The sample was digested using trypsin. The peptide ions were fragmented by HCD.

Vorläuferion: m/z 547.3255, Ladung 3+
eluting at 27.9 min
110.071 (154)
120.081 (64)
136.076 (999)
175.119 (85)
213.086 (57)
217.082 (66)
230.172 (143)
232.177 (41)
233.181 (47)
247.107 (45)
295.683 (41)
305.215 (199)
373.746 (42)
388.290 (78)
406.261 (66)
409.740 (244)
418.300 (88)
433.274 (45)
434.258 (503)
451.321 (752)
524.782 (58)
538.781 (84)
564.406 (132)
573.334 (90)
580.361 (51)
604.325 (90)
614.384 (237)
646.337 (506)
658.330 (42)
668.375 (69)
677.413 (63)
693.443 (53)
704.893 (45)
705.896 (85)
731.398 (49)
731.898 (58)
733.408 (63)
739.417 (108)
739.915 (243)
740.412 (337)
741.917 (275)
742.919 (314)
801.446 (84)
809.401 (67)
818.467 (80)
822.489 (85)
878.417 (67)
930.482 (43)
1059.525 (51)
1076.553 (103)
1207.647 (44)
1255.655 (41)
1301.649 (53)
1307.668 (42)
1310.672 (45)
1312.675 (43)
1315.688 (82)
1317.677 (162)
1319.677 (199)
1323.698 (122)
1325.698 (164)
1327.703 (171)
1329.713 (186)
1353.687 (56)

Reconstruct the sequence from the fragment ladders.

Precursor m/z = 547.3255, charge = 3+, neutral mass = 1638.955 Da.

y ladder from the C-terminus, baseline water + proton = 19.018:
y1 451.321: +432.303 = K(+304.21)
y2 564.406: +113.085 = L/I
y3 693.443: +129.037 = E
y4 822.489: +129.046 = E
Remaining mass between the last y ion and MH+: 817.47 = an unassigned stretch

The b ions, taken from the N-terminus, build up from a proton (1.007):
b1 434.258: +433.251 = E with the terminal +304.21
b 818.467: +384.209 = an unassigned stretch
b 1076.553: +258.086 = perhaps E + E
(MH+ - H2O) less the final b ion: 545.40 = a mass that would fit K(+304.21) + L/I

From these steps alone: (tmtpro)-E{384.209}EELK(tmtpro). Each L may be isoleucine.

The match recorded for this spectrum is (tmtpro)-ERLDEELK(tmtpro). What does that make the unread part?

The gap of 384.209 is RLD, calculated 384.212.
The whole peptide comes to 1638.944 Da, against 1638.955 measured.

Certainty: 90%
Peak annotations: b2++ 295.683, cleaved tag 305.215, a1+ 406.261, b4++ 409.740, b1+ 434.258, y1+ 451.321, b6++ 538.781, y2+ 564.406, b2-NH3+ 573.334, y3+ 693.443, b4-NH3+ 801.446, b4+ 818.467, y4+ 822.489, b5-NH3+ 930.482, b6-NH3+ 1059.525, b6+ 1076.553